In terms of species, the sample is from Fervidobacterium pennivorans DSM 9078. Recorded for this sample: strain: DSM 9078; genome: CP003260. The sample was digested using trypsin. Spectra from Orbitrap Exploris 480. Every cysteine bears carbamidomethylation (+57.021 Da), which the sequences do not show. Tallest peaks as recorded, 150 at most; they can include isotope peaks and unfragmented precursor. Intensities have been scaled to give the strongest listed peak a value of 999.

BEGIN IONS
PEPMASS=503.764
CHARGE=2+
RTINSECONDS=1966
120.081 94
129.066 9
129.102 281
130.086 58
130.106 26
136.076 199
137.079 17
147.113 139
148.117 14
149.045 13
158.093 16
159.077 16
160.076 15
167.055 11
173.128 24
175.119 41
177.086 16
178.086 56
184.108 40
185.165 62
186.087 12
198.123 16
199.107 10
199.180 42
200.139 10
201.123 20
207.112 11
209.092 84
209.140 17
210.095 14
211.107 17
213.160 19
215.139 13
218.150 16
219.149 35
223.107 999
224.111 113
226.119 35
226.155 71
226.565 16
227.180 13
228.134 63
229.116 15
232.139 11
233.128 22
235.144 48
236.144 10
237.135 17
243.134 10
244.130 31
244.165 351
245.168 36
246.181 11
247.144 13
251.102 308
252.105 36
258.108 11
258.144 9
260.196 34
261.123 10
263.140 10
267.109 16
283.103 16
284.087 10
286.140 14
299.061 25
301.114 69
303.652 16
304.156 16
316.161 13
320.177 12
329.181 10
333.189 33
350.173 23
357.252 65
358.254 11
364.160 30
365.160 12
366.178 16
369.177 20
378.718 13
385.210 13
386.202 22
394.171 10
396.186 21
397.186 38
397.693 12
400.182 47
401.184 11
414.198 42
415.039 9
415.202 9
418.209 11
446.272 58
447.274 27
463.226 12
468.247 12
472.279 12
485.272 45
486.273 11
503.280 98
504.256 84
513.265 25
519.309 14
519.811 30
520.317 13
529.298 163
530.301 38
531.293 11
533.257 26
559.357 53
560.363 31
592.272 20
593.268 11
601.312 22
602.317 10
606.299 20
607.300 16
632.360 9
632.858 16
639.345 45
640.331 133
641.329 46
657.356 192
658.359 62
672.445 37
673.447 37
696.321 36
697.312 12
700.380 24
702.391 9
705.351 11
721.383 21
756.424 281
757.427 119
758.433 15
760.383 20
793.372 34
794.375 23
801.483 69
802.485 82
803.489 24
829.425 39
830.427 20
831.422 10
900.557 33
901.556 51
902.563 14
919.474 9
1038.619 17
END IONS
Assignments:
ion	m/z
y1 +K	147.113
y2 +P	244.165
y3 +L	357.252
y4 +D	472.279
y5 +G	529.298
y6 +Q	657.356
y6++	329.181
y7 +V	756.424
y7++	378.718
b2 +SY	251.102
b3 +V	350.173
y1-H2O	129.102
y1-NH3	130.086
y2-H2O	226.155
y6-H2O	639.345
y6-NH3	640.331
y6-H2O++	320.177
a2	223.107
QG-CO internal	158.093
QG internal	186.087
VQ-CO internal	200.139
DL-CO internal	201.123
VQ internal	228.134
DL internal	229.116
YV-CO internal	235.144
YV internal	263.140
GDL internal	286.140
QGD internal	301.114
VQGD internal	400.182
QGDL internal	414.198
imm(Y)	136.076
y1-H2O M+1	130.106
imm(Y) M+1	137.079
y1 M+1	148.117
a2 M+1	224.111
y2 M+1	245.168
b2 M+1	252.105
y3 M+1	358.254
VQGD internal M+1	401.184
QGDL internal M+1	415.202
y5 M+1	530.301
y6-NH3 M+1	641.329
y6 M+1	658.359
y7 M+1	757.427
y7 M+2	758.433
Ranking:
- SYVQGDLPK - almost certain
Modified residues: none; Elemental formula: C45H71N11O15; Calculated monoisotopic mass: 1005.5131 Da; Intensity explained: 62%; Backbone bonds with an ion: 7 of 8; From protein: Beta-glucosidase (Ferpe_0040, H9U9K9); Location: 310-318; Observed mass: 1005.513 Da; Residues whose order the peaks leave open: S1-Y2